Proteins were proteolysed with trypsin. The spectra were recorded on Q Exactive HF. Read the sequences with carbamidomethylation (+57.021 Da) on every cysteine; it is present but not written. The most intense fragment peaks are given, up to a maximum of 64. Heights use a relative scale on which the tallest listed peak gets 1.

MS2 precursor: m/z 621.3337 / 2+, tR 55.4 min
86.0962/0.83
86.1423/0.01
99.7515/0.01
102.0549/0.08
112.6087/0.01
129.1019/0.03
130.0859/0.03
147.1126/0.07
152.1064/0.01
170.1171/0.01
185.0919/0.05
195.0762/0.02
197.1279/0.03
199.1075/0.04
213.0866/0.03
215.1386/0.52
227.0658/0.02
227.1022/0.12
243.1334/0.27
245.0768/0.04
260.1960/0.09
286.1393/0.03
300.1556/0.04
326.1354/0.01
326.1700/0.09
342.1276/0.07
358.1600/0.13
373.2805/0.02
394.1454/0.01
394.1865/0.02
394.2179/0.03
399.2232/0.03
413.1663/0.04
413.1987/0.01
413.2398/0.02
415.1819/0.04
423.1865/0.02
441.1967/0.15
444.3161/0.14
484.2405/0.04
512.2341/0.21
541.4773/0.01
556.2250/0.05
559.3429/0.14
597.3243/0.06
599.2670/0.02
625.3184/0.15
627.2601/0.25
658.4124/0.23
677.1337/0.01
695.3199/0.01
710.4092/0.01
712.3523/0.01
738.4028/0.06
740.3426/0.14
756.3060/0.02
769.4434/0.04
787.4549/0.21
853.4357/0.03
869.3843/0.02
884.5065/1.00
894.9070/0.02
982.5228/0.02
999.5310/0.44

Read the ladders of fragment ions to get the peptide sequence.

Since the precursor at m/z 621.3337 has charge 2+, its neutral mass is 1240.653 Da.

The y series goes from the C-terminus, and its starting value is water plus a proton (19.018):
y1 147.1126: +128.0948 = K
y2 260.1960: +113.0834 = L/I
y3 373.2805: +113.0845 = L/I
y4 444.3161: +71.0356 = A
y5 559.3429: +115.0268 = D
y6 658.4124: +99.0695 = V
y7 787.4549: +129.0425 = E
y8 884.5065: +97.0516 = P
y9 999.5310: +115.0245 = D
Remainder from the last y ion to MH+: 242.13 = possibly E + L/I, or K + N

The b ions, taken from the N-terminus, build up from a proton (1.007):
b2 243.1334: +242.1261 = possibly E + L/I, or K + N
b3 358.1600: +115.0266 = D
b(n) 869.3843: +511.2243 = a stretch of undetermined residues
The whole peptide (MH+ - H2O) lies 354.27 above the last b ion, matching a stretch of undetermined residues

Together the steps give <242.1261>DPEVDALLK, with each open stretch written as its mass. I and L are not distinguished.

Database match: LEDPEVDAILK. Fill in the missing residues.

242.1261: LE, 242.127 by calculation
Whole peptide: calculated 1240.655 Da, measured 1240.653.

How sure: 99%
Ions assigned: L/I immonium 86.0962, E immonium 102.0549, y1-H2O 129.1019, y1-NH3 130.0859, y1 147.1126, internal DP-CO 185.0919, internal PE-CO 199.1075, internal DP 213.0866, a2 215.1386, internal ED-H2O 227.0658, internal PE 227.1022, b2 243.1334, internal ED 245.0768, y2 260.1960, internal VDA 286.1393, internal DAI 300.1556, internal PEV 326.1700, internal EDP 342.1276, b3 358.1600, y3 373.2805, internal VDAI 399.2232, internal DAIL 413.2398, internal EVDA 415.1819, internal DPEV 441.1967, y4 444.3161, internal PEVDA 512.2341, y5 559.3429, internal PEVDAI 625.3184, y6 658.4124, y7-H2O 769.4434, y7 787.4549, b8 869.3843, y8 884.5065, y9 999.5310